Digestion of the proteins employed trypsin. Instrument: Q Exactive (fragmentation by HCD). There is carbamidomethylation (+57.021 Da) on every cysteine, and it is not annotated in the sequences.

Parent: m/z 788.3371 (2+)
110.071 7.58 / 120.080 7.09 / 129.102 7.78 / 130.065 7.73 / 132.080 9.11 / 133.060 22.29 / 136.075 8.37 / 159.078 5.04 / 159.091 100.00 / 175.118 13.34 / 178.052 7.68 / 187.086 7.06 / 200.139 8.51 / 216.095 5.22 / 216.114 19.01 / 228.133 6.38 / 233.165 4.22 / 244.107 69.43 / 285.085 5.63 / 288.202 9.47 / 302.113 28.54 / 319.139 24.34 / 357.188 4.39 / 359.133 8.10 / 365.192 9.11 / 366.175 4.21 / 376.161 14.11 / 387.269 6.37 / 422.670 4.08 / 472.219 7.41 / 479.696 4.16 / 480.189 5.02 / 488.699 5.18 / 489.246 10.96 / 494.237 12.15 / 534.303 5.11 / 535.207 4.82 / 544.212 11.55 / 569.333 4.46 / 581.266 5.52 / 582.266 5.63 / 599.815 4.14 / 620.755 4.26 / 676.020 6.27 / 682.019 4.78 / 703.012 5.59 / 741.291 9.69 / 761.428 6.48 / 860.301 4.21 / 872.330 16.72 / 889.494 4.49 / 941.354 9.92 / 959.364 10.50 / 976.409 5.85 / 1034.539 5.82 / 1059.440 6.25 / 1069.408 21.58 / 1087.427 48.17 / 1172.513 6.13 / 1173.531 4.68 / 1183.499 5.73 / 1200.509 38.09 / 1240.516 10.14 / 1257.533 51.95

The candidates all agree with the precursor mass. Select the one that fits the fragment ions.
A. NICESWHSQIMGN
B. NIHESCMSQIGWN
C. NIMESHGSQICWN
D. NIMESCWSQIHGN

Candidate B. Looking at matched b and y ions, we get 2 for A, 16 for B, 4 for C and 2 for D.

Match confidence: 0.99
Fragment annotation:
y1: 133.06
y2: 319.14
y3: 376.16
y4: 489.25
b2: 228.13
b3: 365.19
b4: 494.24
b5: 581.27
b6: 741.29
b7: 872.33
b8: 959.36
b8++: 480.19
b9: 1087.43
b9++: 544.21
b10: 1200.51
b11: 1257.53
y2-NH3: 302.11
y3-NH3: 359.13
y4-NH3: 472.22
b8-H2O: 941.35
b9-H2O: 1069.41
b9-H2O++: 535.21
b11-NH3: 1240.52
b11-NH3++: 620.76
a2: 200.14
a10: 1172.51
int(GW-CO): 216.11
int(GW): 244.11
int(IGW): 357.19
immonium H: 110.07
immonium W: 159.09